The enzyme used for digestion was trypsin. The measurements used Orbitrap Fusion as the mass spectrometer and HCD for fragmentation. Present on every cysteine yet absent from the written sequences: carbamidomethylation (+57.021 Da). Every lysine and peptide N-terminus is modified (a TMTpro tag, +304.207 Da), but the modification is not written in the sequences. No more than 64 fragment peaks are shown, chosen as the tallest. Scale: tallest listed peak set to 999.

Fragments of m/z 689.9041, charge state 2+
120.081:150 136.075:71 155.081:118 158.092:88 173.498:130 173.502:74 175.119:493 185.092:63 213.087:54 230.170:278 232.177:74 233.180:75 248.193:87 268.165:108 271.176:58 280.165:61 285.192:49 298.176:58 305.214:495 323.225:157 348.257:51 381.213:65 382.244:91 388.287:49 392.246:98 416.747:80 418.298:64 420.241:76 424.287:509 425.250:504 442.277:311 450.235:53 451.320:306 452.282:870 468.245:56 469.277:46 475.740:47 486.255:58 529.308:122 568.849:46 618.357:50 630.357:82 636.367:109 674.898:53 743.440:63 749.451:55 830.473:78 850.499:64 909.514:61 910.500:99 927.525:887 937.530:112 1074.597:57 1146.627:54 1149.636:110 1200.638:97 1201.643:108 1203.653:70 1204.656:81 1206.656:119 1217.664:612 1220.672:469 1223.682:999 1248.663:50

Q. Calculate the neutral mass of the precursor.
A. 1377.794 Da, the result of (m/z minus 1.00728) times 2.

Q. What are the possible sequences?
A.
- FPSLTSPGLR (confidence 99%)

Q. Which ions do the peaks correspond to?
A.
F immonium: 120.081
internal-PG: 155.081
y1-17: 158.092
y1: 175.119
internal-PS: 185.092
internal-PGL: 268.165
y2-17: 271.176
internal-PSL-18: 280.165
internal-PSL: 298.176
tag ion: 305.214
a1: 424.287
y4-17: 425.250
y4: 442.277
b1: 452.282
internal-PSLTS: 486.255
y5: 529.308
b3-18: 618.357
y6: 630.357
b3: 636.367
y7: 743.440
b4: 749.451
y8: 830.473
b5: 850.499
y9-18: 909.514
y9-17: 910.500
y9: 927.525
b6: 937.530

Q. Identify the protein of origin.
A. NHS-like 2 (Nhsl2, A0ABK0LAX7), residues 359 to 368.